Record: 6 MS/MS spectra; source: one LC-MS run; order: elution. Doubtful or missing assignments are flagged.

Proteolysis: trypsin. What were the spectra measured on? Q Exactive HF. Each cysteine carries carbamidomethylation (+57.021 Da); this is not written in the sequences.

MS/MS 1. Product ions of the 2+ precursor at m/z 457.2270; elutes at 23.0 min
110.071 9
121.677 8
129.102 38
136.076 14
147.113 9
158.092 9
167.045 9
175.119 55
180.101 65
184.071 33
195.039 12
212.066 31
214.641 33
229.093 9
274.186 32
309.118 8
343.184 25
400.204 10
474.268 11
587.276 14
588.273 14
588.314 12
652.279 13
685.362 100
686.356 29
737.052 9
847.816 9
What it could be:
#1 NNPNAEVR [strong]
Modified residues: none
Intensity explained: 49%
Interpreted peaks: y6 = 685.362 | y1 = 175.119 | y2 = 274.186 | b2-NH3 = 212.066 | y6^2 = 343.184 | y5 = 588.314 | y4 = 474.268 | y7^2 = 400.204 | b2 = 229.093 | y1-NH3 = 158.092 | b3-NH3 = 309.118

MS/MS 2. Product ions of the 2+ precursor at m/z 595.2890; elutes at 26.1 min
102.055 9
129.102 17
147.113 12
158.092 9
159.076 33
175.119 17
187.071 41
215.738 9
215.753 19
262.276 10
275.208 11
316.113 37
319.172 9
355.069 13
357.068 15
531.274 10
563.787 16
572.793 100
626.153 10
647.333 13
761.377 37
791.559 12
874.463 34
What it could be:
#1 DAELNAADDKK [strong]
Modified residues: none
Intensity explained: 49%
Interpreted peaks: b2 = 187.071 | y7 = 761.377 | b3 = 316.113 | y8 = 874.463 | a2 = 159.076 | y1-H2O = 129.102 | y6 = 647.333 | y1 = 147.113 | y2 = 275.208 | imm(E) = 102.055

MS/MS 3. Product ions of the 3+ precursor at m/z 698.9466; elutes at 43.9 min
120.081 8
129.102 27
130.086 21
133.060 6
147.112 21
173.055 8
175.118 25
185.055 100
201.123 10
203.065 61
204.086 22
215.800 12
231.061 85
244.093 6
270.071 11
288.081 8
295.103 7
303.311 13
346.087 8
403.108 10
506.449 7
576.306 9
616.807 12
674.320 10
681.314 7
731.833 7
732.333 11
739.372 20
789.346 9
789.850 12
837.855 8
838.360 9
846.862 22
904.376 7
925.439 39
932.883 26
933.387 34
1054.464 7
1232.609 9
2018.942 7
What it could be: unidentified

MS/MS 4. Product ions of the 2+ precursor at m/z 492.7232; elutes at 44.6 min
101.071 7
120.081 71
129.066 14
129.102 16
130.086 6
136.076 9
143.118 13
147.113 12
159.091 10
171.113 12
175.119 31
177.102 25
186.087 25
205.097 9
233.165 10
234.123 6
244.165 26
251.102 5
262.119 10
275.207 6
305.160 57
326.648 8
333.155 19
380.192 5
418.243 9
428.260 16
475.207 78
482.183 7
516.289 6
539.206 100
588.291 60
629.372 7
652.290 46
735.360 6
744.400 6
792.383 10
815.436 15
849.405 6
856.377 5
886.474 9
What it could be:
#1 AGGFMAGMSR [weak]
Interpreted peaks: imm(F) = 120.081 | a4 = 305.160 | y6 = 652.290 | y1 = 175.119 | b3 = 186.087 | b4 = 333.155 | b2 = 129.066 | GGF internal = 262.119 | y6^2 = 326.648 | a2 = 101.071 | y8 = 856.377

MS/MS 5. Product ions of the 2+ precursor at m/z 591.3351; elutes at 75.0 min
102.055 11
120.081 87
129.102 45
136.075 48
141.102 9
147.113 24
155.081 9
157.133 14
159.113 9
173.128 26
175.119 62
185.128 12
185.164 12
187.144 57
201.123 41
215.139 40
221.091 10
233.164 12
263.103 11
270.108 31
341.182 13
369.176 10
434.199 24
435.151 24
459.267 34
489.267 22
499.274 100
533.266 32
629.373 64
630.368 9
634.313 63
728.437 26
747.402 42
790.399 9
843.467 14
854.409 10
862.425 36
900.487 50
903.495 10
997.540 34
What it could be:
#1 ALPGDVGLGQVR [very strong]
Modified residues: none
Intensity explained: 38%
Interpreted peaks: y10^2 = 499.274 | y6 = 629.373 | y1 = 175.119 | y9 = 900.487 | y10 = 997.540 | y4 = 459.267 | PGD internal = 270.108 | y7 = 728.437 | a2 = 157.133 | y8 = 843.467 | b2 = 185.128 | PGDV internal = 369.176

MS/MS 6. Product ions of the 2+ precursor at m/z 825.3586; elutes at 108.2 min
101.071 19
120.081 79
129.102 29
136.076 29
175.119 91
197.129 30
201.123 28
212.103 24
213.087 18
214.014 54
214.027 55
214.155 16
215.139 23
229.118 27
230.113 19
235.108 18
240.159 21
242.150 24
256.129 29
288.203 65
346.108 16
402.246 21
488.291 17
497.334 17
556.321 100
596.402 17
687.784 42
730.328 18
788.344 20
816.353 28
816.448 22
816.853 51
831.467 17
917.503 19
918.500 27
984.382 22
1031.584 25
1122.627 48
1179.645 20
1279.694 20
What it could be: none found